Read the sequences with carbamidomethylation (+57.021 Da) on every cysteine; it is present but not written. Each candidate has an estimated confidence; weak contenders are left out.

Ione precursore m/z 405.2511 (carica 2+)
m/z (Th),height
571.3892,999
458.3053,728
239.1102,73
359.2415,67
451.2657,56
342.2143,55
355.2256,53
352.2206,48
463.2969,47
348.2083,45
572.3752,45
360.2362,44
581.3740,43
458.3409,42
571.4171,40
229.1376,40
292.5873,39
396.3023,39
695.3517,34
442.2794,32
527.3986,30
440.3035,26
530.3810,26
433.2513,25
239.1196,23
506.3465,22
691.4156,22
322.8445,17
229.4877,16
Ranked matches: {"THIVLAR": 0.90}
Calculated mass: 808.4919 Da; Mass error: -5.3 ppm; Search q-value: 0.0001; Source protein: Phosphohydrolase, MutT/nudix family protein (CCNA_03765, A0A0H3CE93); Protein positions: 122-128; Observed mass: 808.488 Da
Annotated peaks: {"359.2415": "y3", "458.3053": "y4", "571.3892": "y5", "239.1102": "b2", "451.2657": "b4", "342.2143": "y3-NH3", "691.4156": "y6-NH3", "433.2513": "b4-H2O", "463.2969": "int(HIVL)"}

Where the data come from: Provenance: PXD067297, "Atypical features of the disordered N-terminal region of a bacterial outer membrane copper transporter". Sample species: Caulobacter vibrioides NA1000. The sample: strain: NA1000; medium: PYE. Proteins were cut into peptides with trypsin. Spectra were acquired on timsTOF Pro.